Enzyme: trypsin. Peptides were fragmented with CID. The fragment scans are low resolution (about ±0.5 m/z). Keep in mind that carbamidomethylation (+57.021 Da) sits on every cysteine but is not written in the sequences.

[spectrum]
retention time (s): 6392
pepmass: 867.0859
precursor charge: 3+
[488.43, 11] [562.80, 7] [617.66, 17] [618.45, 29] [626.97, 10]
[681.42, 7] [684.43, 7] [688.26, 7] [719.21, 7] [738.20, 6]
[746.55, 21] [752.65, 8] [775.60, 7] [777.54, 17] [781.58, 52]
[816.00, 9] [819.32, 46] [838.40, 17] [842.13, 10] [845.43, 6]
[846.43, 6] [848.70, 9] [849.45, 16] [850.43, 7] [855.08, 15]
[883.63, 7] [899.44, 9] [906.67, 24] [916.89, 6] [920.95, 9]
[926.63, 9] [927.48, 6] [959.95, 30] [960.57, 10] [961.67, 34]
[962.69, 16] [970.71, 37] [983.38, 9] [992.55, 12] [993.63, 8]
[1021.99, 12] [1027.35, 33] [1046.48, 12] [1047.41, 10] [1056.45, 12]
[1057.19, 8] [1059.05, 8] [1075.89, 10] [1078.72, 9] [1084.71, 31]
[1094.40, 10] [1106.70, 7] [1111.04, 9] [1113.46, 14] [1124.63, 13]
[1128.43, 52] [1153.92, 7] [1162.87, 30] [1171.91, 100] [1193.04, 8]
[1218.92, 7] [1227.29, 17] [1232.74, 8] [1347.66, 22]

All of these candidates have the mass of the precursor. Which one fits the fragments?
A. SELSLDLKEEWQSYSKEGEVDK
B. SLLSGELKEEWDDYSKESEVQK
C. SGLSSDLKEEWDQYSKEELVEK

(C)
How many b and y ions does each candidate match? 5 for A, 4 for B and 25 for C.

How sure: near certain
Annotated peaks: 488.43 y4 | 562.80 y9++ | 626.97 y10++ | 684.43 y11++ | 746.55 y6 | 752.65 y18+++ | 777.54 y12++ | 781.58 y19+++ | 819.32 y20+++ | 838.40 y21+++ | 842.13 y13++ | 899.44 b9-H2O | 906.67 y14++ | 961.67 y8 | 962.69 y8 13C | 970.71 y15++ | 1027.35 y16++ | 1046.48 b10 | 1047.41 b10 13C | 1056.45 b18++ | 1084.71 y17++ | 1106.70 y9-H2O | 1113.46 b19++ | 1124.63 y9 | 1128.43 y18++ | 1162.87 b20++ or y19-H2O++ | 1171.91 y19++ | 1227.29 b21++ | 1232.74 b11 | 1347.66 b12